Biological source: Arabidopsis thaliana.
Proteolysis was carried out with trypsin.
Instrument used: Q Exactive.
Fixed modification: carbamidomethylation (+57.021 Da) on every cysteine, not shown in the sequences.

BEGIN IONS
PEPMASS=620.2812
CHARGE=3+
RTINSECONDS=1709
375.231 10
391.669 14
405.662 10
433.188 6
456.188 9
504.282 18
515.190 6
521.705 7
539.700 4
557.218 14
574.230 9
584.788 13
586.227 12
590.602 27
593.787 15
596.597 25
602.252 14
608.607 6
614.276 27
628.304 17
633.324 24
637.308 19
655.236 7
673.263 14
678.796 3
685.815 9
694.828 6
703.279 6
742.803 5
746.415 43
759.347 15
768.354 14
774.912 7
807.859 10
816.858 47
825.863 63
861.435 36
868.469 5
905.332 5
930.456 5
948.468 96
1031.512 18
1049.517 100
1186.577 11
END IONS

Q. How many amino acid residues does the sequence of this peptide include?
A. Residue count: 16.

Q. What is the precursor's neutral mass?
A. 1857.822 Da, obtained as 3 × (m/z − 1.00728).

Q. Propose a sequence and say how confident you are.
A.
1. AHDFDSHTSDLEEISR - secure

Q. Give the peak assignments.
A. 375.231 [y3+] | 405.662 [b7++] | 456.188 [b8++] | 504.282 [y4+] | 515.190 [internal HDFD] | 557.218 [b10++] | 584.788 [y10-H2O++] | 586.227 [b5+] | 593.787 [y10++] | 614.276 [prec-H2O+++] | 628.304 [y11-H2O++] | 633.324 [y5+] | 637.308 [y11++] | 673.263 [b6+] | 685.815 [y12-H2O++] | 694.828 [y12++] | 742.803 [b13++] | 746.415 [y6+] | 759.347 [y13-H2O++] | 768.354 [y13++] | 816.858 [y14-H2O++] | 825.863 [y14++] | 861.435 [y7+] | 930.456 [y8-H2O+] | 948.468 [y8+] | 1031.512 [y9-H2O+] | 1049.517 [y9+] | 1186.577 [y10+]

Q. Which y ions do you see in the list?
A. y3, y4, y5, y6, y7, y8, y9, y10, y11, y12, y13 and y14.

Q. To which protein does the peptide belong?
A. Photosystem I P700 chlorophyll a apoprotein A1 (psaA, P56766), residues 53 to 68 (shared; other genes: 1).

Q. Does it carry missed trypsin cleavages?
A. None.

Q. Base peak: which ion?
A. The peak at m/z 1049.517 belongs to y9+, i.e. the last 9 residues (TSDLEEISR), charge 1+.